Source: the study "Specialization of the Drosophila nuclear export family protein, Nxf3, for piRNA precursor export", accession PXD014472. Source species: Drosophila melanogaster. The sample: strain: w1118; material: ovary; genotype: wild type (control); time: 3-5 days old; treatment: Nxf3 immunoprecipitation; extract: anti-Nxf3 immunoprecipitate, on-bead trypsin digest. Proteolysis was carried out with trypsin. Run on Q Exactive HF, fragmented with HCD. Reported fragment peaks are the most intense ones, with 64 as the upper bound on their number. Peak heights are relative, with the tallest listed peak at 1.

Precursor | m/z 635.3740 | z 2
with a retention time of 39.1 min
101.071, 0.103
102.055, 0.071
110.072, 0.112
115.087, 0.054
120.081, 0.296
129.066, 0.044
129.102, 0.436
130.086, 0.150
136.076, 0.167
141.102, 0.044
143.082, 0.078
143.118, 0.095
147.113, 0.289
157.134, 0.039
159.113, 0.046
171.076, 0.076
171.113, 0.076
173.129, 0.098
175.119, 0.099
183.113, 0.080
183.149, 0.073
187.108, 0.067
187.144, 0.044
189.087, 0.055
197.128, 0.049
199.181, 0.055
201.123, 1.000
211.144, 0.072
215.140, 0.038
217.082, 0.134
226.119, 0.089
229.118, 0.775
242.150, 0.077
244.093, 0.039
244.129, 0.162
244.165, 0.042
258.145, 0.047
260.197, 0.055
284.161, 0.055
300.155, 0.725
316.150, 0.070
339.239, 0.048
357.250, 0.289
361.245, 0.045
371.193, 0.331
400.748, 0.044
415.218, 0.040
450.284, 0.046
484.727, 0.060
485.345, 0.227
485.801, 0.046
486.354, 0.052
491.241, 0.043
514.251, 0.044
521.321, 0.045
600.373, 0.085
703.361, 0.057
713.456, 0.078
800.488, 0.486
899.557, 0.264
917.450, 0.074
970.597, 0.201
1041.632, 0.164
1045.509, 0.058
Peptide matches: {"DLAAVSLDKPIK": "99%"}
PTMs: none | Formula: C57H100N14O18 | Calculated monoisotopic mass: 1268.7340 Da | Precursor mass error: -0.4 ppm | Intensity explained: 75% | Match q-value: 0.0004 | Source protein: RNA helicase (Rs1, Q7JQN4) | Position in protein: 351-362 | Species: Drosophila melanogaster | Order taken from the database: D1-L2
What each peak is:
- int. AA-CO, 115.087
- y1-H2O, 129.102
- y1-NH3, 130.086
- int. AA, 143.082
- int. AV-CO, 143.118
- y1, 147.113
- int. VS-CO, 159.113
- int. AV, 171.113
- int. PI-CO, 183.149
- int. VS, 187.108
- a2, 201.123
- int. PI, 211.144
- b2, 229.118
- int. AAV, 242.150
- int. DK, 244.129
- int. AVS, 258.145
- y2, 260.197
- b3, 300.155
- int. SLD, 316.150
- y3-H2O, 339.239
- y3, 357.250
- b4, 371.193
- y7²⁺, 400.748
- int. VSLD, 415.218
- y8²⁺, 450.284
- y4, 485.345
- y9²⁺, 485.801
- y10²⁺, 521.321
- y5, 600.373
- y6, 713.456
- y7, 800.488
- y8, 899.557
- y9, 970.597
- y10, 1041.632